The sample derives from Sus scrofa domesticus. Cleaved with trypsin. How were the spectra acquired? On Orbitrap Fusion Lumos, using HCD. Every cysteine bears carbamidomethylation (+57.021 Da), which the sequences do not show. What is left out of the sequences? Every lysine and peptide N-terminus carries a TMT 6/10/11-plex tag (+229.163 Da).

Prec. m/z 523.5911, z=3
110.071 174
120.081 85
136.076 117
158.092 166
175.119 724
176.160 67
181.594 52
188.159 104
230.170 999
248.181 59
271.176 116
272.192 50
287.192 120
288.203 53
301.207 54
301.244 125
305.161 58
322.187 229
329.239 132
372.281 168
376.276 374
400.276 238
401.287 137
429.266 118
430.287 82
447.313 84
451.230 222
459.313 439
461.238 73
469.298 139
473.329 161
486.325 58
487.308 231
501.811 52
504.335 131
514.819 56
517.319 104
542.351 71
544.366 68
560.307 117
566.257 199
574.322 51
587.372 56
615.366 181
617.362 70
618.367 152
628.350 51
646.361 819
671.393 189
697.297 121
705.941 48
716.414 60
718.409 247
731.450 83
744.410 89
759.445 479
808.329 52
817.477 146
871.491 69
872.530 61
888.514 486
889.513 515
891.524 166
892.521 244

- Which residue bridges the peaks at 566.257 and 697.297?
  Measured gap 131.040 versus residue mass 131.040: a match to methionine (M).

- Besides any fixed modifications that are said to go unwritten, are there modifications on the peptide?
  Yes. Mods: deamidation on N8.

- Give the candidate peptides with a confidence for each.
  GISQEQMN(deam)EFR [0.99]

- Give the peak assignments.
  m/z 120.081: F immonium
m/z 158.092: y1-NH3
m/z 175.119: y1
m/z 230.170: intact tag
m/z 287.192: b1
m/z 305.161: y2-NH3
m/z 322.187: y2
m/z 372.281: a2
m/z 400.276: b2
m/z 451.230: y3
m/z 459.313: a3
m/z 469.298: b3-H2O
m/z 487.308: b3
m/z 566.257: y4
m/z 587.372: a4
m/z 615.366: b4
m/z 697.297: y5
m/z 716.414: a5
m/z 744.410: b5
m/z 808.329: y6-NH3

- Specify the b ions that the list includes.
  b1, b2, b3, b4 and b5.

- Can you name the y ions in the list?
  y1, y2, y3, y4 and y5.

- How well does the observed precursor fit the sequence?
  The calculated value is m/z 523.5907, and the resulting error is +0.7 ppm.